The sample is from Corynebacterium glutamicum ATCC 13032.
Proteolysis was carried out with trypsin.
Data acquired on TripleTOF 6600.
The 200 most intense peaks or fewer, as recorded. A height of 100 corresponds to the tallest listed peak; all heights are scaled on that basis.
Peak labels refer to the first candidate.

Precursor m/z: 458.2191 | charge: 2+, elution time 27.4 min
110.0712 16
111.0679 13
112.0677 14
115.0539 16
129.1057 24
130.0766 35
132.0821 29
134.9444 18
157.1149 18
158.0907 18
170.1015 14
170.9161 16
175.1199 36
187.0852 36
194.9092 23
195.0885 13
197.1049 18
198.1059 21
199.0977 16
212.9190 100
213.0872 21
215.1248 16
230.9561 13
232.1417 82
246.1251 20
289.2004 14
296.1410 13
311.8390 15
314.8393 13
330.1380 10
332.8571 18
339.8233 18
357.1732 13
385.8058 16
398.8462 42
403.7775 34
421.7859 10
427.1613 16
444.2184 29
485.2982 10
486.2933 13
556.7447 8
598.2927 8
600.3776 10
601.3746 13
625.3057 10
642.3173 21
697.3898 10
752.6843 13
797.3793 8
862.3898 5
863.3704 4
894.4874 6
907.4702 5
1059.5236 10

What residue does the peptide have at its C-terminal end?
It is arginine (R).

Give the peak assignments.
232.14 y2; 175.12 y1; 444.22 y4; 642.32 y6; 246.13 a2; 158.09 y1-NH3; 330.14 y3-NH3; 625.31 y6-NH3

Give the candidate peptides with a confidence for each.
SWPTPDGR
Certainty: good, 95%

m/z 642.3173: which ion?
What appears at m/z 642.3173 is y6, namely the last 6 residues (PTPDGR), charge 1+.

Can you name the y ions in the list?
y1, y2, y4 and y6.

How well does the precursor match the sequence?
The calculated m/z is 458.2196, so the error is -1.1 ppm.

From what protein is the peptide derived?
Thymidylate synthase (thyA, Q8NS38), residues 103 to 110.